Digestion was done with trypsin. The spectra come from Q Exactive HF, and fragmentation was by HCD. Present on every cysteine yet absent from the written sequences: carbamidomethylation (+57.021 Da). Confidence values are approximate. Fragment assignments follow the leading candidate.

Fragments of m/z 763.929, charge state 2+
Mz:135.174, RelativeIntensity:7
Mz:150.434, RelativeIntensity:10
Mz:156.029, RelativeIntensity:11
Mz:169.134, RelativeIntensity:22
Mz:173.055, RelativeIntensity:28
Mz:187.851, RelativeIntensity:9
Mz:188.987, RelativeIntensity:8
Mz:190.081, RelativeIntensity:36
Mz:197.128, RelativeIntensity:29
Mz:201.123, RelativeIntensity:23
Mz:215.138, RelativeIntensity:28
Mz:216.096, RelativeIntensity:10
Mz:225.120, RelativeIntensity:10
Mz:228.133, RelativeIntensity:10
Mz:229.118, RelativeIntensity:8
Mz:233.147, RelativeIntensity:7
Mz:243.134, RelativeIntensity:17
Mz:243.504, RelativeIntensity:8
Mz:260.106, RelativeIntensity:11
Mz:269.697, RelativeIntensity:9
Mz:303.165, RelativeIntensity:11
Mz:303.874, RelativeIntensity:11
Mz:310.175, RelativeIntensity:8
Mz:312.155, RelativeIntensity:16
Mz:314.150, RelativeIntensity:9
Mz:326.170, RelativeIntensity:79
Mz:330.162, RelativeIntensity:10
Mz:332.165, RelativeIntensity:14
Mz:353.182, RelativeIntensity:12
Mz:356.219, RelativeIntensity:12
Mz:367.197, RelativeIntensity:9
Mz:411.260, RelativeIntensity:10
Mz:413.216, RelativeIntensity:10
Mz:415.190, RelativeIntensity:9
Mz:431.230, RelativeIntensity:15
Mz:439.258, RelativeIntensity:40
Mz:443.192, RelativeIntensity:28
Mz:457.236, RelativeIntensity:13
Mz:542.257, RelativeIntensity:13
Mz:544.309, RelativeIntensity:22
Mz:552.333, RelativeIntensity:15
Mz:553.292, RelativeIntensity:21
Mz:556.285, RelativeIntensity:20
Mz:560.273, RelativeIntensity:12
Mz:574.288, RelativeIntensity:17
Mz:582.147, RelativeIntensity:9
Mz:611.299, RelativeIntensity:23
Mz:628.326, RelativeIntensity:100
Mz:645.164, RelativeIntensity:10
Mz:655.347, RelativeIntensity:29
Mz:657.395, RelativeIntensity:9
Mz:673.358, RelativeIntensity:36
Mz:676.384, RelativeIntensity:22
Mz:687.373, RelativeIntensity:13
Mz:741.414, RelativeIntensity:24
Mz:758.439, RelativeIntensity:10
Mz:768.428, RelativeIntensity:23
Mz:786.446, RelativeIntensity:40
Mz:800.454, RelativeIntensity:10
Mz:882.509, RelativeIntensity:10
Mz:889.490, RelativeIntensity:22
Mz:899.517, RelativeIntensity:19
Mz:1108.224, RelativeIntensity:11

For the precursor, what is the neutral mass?
Subtract 1.00728 from the m/z and multiply the result by 2: 1525.843 Da.

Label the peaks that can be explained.
190.081 y2 +NG, 303.165 y3 +I, 628.326 y6 +PVE, 741.414 y7 +L, 243.134 b2 +EL, 330.162 b3 +S, 574.288 b5 +MI, 673.358 b6 +V, 786.446 b7 +L, 899.517 b8 +L, 173.055 y2-NH3, 415.190 y4-NH3, 611.299 y6-NH3, 225.120 b2-H2O, 312.155 b3-H2O, 443.192 b4-H2O, 556.285 b5-H2O, 655.347 b6-H2O, 768.428 b7-H2O, 215.138 a2, 169.134 int PV-CO, 197.128 int PV, 201.123 int LS, 228.133 int IN, 229.118 int VE, 314.150 int LSM-H2O, 326.170 int PVE, 332.165 int LSM, 431.230 int SMIV

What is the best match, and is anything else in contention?
ELSMIVLLPVEING, high

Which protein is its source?
Squamous cell carcinoma antigen 2 (Scca2, Q9Z2G2, Mus musculus), residues 238 to 251; the same sequence is also encoded elsewhere (other genes: 1).

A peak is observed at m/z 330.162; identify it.
At m/z 330.162 the ion is b3, which denotes the first 3 residues (ELS), charge 1+.

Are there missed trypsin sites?
Zero.